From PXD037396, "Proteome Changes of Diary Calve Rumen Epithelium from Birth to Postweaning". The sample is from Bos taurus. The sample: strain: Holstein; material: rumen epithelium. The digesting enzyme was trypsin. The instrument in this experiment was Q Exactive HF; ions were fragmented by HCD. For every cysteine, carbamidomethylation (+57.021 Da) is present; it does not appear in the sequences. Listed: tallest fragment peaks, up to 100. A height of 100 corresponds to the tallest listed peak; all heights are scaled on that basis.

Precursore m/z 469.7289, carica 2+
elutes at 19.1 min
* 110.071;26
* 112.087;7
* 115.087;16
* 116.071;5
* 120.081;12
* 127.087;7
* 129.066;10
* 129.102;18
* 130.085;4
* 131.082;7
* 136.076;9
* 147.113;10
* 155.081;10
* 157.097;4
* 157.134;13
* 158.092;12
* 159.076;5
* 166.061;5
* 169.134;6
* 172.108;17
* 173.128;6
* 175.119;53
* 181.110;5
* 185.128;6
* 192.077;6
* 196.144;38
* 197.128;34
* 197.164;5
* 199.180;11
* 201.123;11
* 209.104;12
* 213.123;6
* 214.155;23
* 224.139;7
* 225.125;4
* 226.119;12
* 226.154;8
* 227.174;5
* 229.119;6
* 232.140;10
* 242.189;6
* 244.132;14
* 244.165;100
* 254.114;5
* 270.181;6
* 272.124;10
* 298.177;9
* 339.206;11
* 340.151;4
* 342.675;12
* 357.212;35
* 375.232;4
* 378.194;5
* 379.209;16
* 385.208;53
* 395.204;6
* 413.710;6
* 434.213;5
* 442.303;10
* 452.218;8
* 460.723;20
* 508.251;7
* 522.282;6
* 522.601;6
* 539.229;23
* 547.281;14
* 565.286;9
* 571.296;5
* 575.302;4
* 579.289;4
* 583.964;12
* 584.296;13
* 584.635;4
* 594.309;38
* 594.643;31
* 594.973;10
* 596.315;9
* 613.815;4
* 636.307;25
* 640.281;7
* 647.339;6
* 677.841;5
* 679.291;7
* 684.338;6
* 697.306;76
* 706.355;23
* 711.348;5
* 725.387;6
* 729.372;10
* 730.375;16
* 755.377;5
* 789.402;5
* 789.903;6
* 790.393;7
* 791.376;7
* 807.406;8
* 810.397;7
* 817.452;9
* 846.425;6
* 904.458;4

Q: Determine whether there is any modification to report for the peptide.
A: No, none to report.

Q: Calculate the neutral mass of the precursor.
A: 937.443 Da, which is the difference m/z − 1.00728 multiplied by 2.

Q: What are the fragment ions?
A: [(112.087, "imm(R-NH3)"), (120.081, "imm(F)"), (158.092, "y1-NH3"), (175.119, "y1"), (214.155, "a2"), (224.139, "b2-H2O"), (225.125, "b2-NH3"), (232.140, "y2"), (340.151, "y6-H2O++"), (379.209, "y3"), (460.723, "p-H2O++"), (640.281, "y5"), (679.291, "y6-H2O"), (697.306, "y6"), (810.397, "y7")]

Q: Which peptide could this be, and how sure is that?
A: {"QIGTCFGR": "confident, 99%"}

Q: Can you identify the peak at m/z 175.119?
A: m/z 175.119 is labelled y1, which refers to the last residue (R), charge 1+.

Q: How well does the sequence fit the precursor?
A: From the calculated m/z, 469.7293, an error of -0.8 ppm follows.

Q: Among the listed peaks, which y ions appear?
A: y1, y2, y3, y5, y6 and y7.

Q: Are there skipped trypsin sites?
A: Zero.